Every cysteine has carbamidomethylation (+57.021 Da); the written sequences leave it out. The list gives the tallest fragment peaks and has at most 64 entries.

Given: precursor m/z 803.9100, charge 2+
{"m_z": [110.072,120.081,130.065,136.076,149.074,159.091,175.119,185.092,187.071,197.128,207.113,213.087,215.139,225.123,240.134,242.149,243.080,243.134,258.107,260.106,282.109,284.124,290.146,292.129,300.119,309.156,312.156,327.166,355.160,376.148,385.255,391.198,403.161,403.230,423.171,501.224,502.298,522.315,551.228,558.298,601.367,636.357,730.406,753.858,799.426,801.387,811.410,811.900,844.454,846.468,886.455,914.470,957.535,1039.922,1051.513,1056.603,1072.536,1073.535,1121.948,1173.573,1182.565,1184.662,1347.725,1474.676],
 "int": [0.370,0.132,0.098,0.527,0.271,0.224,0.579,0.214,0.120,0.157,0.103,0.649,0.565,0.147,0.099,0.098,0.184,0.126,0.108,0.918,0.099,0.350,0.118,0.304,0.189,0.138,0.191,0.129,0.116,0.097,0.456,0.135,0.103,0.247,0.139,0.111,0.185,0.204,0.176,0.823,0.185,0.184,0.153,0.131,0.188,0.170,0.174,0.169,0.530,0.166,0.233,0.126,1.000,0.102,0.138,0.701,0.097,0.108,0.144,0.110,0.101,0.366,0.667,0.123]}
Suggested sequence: MQYQVLNEVVIDR
How sure: highly likely
Elemental formula: C70H115N19O22S | Calculated monoisotopic mass: 1605.8185 Da | Bonds covered: 11 of 12 | From protein: NAD kinase (NADK, O95544) | Position in protein: 278-290 | Organism: Homo sapiens | Order taken from the database: M1-Q2
Labelled peaks: Y immonium 136.076; y1 175.119; b2-17 243.080; b2 260.106; y2 290.146; int. QY 292.129; int. YQV 391.198; y3 403.230; b3 423.171; y4 502.298; b4 551.228; y5 601.367; y6 730.406; y7 844.454; y8 957.535; y9 1056.603; y10 1184.662; y11 1347.725

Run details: The sample originates from Homo sapiens. Fragmentation: HCD.